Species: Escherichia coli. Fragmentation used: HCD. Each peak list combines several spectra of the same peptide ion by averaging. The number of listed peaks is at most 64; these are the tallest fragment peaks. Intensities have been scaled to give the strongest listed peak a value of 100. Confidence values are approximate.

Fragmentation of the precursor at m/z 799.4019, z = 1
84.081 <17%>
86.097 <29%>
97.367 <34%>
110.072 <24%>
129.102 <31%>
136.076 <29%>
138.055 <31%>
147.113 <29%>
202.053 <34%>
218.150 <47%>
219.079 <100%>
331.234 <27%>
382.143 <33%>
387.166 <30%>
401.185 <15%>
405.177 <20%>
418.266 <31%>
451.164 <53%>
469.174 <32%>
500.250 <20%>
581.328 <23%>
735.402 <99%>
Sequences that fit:
1. AM[+15.9949]YSIAK (confidence 99%)
Modified residues: oxidation on M2; Theoretical neutral mass: 798.3946 Da; Cleavages seen: 5 of 6; Source protein: Tryptophanase (tnaA, P0A853); Position in protein: 212-218; Species: Escherichia coli
Assigned peaks:
mz,ion
84.081,imm K-NH3
86.097,imm L/I
129.102,y1-H2O
136.076,imm Y
147.113,y1
218.150,y2
219.079,b2
331.234,y3
382.143,b3
405.177,b4-CH4SO
418.266,y4
451.164,b4-H2O
469.174,b4
581.328,y5
735.402,p-CH4SO